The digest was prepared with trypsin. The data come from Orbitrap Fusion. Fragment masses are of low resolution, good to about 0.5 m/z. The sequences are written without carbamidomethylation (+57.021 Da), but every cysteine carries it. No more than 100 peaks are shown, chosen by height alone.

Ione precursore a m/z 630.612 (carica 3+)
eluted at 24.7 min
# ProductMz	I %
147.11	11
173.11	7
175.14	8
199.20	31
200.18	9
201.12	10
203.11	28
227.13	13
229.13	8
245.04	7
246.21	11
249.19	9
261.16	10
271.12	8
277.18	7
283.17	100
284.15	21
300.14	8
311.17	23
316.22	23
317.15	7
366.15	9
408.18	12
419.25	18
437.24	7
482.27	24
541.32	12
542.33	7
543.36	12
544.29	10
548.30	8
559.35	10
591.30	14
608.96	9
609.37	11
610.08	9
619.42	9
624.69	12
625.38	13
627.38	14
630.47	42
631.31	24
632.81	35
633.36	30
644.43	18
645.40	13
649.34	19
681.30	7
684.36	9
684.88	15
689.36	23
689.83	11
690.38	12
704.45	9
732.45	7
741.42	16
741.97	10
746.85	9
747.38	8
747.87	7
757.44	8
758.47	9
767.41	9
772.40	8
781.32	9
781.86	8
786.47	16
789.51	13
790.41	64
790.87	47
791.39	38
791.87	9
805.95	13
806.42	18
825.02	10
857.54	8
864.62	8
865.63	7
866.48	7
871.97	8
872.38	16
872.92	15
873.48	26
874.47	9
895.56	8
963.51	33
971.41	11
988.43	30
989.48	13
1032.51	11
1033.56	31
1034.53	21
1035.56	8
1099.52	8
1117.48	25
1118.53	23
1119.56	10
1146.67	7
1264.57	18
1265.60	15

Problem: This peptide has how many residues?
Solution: A total of 16 residues.

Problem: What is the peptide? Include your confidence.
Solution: FYSDLFEDSHTESNAK [very strong]

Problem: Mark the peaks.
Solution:
y1 147.11
y2-NH3 201.12
a2 283.17
b2 311.17
y4 419.25
y8(2+) 437.24
y5 548.30
y10(2+) 559.35
y11(2+) 632.81
y6 649.34
y12(2+) 689.36
y13(2+) 746.85
y7 786.47
y14(2+) 790.41
y15(2+) 871.97
y8 873.48
y8 M+1 874.47
y9-NH3 971.41
y9 988.43
y9 M+1 989.48
y10-H2O 1099.52
y10 1117.48
y11 1264.57
y11 M+1 1265.60

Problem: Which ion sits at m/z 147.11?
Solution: What appears at m/z 147.11 is y1, namely the last residue (K), charge 1+.

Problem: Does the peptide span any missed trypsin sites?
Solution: Missed sites: 0.

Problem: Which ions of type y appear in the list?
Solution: y1, y4, y5, y6, y7, y8, y9, y10, y11, y12, y13, y14 and y15.

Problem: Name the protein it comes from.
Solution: Aspartyl/glutamyl-tRNA(Asn/Gln) amidotransferase subunit B (gatB, A9A1C9), residues 319 to 334.